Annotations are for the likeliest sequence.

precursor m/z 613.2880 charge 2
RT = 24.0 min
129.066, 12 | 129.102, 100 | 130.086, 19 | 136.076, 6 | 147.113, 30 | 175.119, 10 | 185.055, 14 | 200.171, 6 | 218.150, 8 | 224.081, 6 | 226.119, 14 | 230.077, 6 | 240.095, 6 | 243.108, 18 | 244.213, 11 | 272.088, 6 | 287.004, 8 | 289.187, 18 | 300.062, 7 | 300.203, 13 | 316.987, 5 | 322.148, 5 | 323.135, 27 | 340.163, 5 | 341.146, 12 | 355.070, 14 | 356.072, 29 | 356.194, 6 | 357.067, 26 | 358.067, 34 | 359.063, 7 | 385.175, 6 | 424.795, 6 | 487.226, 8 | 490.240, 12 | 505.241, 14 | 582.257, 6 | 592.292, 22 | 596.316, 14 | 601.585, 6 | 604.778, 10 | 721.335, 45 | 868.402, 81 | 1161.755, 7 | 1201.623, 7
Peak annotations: 129.102 y1-H2O; 868.402 y8; 721.335 y7; 147.113 y1; 592.292 y6; 130.086 y1-NH3; 289.187 y3; 505.241 b4; 341.146 b3-NH3; 490.240 y9-NH3(2+); 604.778 parent-NH3(2+); 487.226 b4-H2O; 218.150 y2; 230.077 b2; 340.163 b3-H2O
Interpretation: DNKFETSDAAK 0.99
Mods: none | Calculated mass: 1224.5622 Da | Matched intensity: 53% | Cleavages seen: 7 of 10 | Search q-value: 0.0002 | Protein's organism: Entamoeba histolytica | Measured neutral mass: 1224.561 Da | Stretches of unproven order: D1-N2, T6-D8

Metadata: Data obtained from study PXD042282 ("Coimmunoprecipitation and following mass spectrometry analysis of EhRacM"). Organism: Entamoeba histolytica HM-1:IMSS. The peptides come from proteins digested with trypsin. Tandem mass spectra were obtained on Orbitrap Fusion Lumos.